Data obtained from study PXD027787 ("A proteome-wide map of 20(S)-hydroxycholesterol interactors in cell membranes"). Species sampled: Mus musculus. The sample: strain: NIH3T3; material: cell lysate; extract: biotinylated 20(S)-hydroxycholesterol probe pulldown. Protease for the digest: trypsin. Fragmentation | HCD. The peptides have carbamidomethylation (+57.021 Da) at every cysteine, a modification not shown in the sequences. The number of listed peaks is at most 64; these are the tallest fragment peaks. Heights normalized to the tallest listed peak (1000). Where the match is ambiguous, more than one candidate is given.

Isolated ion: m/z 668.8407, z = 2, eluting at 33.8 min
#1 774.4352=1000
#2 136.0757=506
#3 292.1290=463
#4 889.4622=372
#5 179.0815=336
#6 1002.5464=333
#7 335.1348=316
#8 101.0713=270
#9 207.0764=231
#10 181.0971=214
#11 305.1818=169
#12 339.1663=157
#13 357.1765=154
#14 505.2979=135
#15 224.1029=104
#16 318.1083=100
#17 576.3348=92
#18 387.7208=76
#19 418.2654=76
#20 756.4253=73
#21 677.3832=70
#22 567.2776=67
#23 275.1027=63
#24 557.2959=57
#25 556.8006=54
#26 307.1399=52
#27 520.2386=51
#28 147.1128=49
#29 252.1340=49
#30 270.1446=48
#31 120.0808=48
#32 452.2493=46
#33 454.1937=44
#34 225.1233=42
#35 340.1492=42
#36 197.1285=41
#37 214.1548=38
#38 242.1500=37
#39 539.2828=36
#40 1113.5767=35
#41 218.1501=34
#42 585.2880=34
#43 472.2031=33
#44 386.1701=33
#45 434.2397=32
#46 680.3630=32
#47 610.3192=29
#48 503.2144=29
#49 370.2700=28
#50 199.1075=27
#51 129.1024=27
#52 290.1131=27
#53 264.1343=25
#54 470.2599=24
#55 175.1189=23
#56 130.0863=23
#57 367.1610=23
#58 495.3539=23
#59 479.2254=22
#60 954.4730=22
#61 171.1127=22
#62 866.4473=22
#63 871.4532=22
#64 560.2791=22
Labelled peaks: 101.0713: immonium Q | 129.1024: y1-H2O | 130.0863: y1-NH3 | 136.0757: immonium Y | 147.1128: y1 | 171.1127: PT-CO internal | 179.0815: a1 | 181.0971: PT-H2O internal | 199.1075: PT internal | 207.0764: b1 | 214.1548: QL-CO internal | 218.1501: y2 | 242.1500: QL internal | 252.1340: PTA-H2O internal | 270.1446: PTA internal | 305.1818: y3 | 307.1399: a2 | 318.1083: b2-NH3 | 335.1348: b2 | 357.1765: QLD internal | 387.7208: y8^2+ | 418.2654: y4 | 470.2599: PTASI internal | 505.2979: y5 | 556.8006: y11-H2O^2+ | 557.2959: y11-NH3^2+ | 576.3348: y6 | 677.3832: y7 | 756.4253: y8-H2O | 774.4352: y8 | 871.4532: y9-H2O | 889.4622: y9 | 1002.5464: y10 | 1113.5767: y11-NH3
Proposed sequence: (carb)-YQLDPTASISAK [0.90]
Calculated mass: 1335.6670 Da
Error: -0.1 ppm
Intensity explained: 75%
Protein: Non-selective voltage-gated ion channel VDAC2 (Vdac2, Q60930)
Protein positions: 237-248
Residues whose order the peaks leave open: none